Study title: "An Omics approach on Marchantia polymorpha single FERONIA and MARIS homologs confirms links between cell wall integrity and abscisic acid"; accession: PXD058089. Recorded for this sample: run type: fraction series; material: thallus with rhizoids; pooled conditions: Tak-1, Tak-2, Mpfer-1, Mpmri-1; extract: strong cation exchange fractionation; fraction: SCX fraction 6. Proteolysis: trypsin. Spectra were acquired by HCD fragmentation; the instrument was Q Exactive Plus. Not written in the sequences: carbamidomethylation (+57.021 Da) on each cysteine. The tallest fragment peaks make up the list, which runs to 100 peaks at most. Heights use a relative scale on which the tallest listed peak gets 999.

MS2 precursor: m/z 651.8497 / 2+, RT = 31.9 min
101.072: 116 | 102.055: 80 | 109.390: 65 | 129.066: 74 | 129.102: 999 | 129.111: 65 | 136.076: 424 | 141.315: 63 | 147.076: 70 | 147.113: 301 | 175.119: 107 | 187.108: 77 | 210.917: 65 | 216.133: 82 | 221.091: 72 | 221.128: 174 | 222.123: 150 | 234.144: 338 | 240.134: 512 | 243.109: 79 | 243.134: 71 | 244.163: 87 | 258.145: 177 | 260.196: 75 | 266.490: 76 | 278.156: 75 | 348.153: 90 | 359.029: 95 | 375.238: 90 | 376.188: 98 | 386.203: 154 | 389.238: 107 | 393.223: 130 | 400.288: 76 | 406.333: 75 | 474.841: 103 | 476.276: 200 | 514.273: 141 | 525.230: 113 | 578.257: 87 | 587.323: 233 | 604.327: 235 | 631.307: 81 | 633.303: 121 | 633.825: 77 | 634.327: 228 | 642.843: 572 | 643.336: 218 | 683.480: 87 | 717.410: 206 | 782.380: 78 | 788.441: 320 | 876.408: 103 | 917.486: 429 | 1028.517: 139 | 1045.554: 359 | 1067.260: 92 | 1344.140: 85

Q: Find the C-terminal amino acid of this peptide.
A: Lysine, symbol K.

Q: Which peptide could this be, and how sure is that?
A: EKQEALQELSK
Estimated confidence: near certain

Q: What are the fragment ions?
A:
ion	m/z
imm Q	101.072
a1	102.055
y1-H2O	129.102
y1	147.113
y2-H2O	216.133
y2	234.144
b2-H2O	240.134
EL internal	243.134
b2	258.145
b3	386.203
y4	476.276
y9-H2O 2+	514.273
y10 2+	587.323
y5	604.327
precursor-H2O 2+	642.843
precursor-NH3 2+	643.336
y6	717.410
y7	788.441
y8	917.486
y9-NH3	1028.517
y9	1045.554

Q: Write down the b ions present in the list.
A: b2 and b3.

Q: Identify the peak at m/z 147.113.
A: Identity of m/z 147.113: y1 - the last residue (K), charge 1+.